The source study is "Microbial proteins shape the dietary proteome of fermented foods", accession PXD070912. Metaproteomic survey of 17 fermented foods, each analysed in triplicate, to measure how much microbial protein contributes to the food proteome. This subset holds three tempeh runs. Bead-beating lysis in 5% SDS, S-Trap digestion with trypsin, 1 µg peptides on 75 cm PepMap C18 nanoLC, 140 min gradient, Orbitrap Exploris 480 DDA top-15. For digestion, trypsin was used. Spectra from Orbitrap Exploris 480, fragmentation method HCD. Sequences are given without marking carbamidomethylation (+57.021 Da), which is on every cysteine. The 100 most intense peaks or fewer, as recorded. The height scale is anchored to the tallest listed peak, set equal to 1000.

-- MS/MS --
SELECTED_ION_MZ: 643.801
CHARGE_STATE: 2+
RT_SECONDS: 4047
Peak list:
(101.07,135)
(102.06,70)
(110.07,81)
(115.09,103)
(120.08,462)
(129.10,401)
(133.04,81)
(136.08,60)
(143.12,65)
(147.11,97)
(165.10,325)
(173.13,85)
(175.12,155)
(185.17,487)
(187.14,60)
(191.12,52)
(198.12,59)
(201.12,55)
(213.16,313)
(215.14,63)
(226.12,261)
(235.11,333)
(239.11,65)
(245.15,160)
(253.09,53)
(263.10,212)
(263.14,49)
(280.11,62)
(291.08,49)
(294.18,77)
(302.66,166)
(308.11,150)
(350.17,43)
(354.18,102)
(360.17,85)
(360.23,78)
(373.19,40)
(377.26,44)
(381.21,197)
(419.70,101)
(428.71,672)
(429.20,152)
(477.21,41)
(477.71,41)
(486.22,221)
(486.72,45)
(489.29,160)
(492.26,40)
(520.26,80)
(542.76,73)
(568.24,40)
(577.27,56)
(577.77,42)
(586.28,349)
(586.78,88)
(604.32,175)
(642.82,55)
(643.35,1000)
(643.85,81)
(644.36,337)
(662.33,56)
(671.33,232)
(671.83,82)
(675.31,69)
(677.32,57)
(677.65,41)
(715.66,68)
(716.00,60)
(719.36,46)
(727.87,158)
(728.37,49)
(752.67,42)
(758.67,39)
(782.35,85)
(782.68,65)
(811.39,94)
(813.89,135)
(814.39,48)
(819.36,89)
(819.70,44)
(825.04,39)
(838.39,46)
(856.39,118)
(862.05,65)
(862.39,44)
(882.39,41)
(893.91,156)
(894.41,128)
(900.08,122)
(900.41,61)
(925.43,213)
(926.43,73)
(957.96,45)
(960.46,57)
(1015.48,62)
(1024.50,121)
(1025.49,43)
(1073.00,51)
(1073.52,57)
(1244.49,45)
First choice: DFVNDETAFTK
Confidence: very high, 98%
Mods: none; Chemical formula: C57H83N13O21; Theoretical neutral mass: 1285.5826 Da; Share of listed intensity explained: 21%; Bond coverage: 5 of 10; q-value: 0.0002; Precursor neutral mass: 1285.587 Da; Residues whose order the peaks leave open: D5-T10
Annotation: 102.06 is imm E; 120.08 is imm F; 129.10 is y_1-H2O; 147.11 is y_1; 235.11 is a_2; 263.10 is b_2; 586.28 is y_10++; 586.78 is y_10++ isotope; 811.39 is y_7; 925.43 is y_8; 926.43 is y_8 isotope; 1024.50 is y_9; 1025.49 is y_9 isotope
Another precursor seems to contribute: LVFCPQQAEDDKCGDIGISIDHDDGTRR, charge 5, m/z 644.30; its peaks: 175.12 is y_1; 213.16 is b_2; 360.23 is b_3; 489.29 is y_4; 520.26 is b_4; 604.32 is y_5